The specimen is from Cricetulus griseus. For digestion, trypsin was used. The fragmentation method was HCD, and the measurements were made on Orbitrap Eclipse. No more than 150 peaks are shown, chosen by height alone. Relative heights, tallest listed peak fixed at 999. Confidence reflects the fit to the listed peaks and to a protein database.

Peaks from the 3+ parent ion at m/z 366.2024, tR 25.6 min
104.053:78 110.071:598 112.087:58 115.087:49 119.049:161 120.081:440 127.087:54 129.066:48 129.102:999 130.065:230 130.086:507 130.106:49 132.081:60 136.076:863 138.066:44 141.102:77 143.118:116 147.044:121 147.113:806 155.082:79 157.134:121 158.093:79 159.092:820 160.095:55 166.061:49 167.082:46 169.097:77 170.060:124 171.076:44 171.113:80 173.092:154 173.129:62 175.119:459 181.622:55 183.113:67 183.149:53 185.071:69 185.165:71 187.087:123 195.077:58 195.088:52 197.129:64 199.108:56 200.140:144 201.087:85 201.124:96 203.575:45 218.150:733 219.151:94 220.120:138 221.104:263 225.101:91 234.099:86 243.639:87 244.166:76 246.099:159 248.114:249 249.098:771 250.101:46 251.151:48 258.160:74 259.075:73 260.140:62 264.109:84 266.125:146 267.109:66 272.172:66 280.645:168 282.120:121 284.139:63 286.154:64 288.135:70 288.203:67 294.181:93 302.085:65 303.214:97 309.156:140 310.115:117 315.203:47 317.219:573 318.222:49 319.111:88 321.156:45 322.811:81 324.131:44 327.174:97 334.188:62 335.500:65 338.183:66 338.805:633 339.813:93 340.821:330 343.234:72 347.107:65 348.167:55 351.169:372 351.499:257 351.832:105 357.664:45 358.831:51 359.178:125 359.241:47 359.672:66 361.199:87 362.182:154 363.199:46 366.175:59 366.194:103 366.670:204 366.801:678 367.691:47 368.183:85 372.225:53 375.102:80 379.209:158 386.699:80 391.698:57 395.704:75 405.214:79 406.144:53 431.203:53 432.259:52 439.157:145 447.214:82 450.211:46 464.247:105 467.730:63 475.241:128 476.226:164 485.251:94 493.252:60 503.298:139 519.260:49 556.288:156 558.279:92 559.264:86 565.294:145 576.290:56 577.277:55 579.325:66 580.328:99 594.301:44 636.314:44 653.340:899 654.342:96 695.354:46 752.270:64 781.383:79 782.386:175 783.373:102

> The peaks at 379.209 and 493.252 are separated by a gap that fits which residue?
The residue mass of asparagine (N) is 114.043, which matches the gap of 114.043.

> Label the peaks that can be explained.
y1 +K 147.113
y2 +A 218.150
y3 +V 317.219
y4 +W 503.298
b2 +QH 266.125
b3 +I 379.209
b4 +N 493.252
b5 +T 594.301
y1-18 129.102
y1-17 130.086
y2-18 200.140
y2-17 201.124
y4-17(2+) 243.639
b2-18 248.114
b2-17 249.098
b3-18 361.199
b3-17 362.182
b4-18 475.241
b4-17 476.226
b5-18 576.290
b5-17 577.277
immonium H 110.071
immonium W 159.092
y1-18 M+1 130.106
immonium W M+1 160.095
b2-17 M+1 250.101
y3 M+1 318.222

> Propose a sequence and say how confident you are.
1) QHINTWVAK: 0.99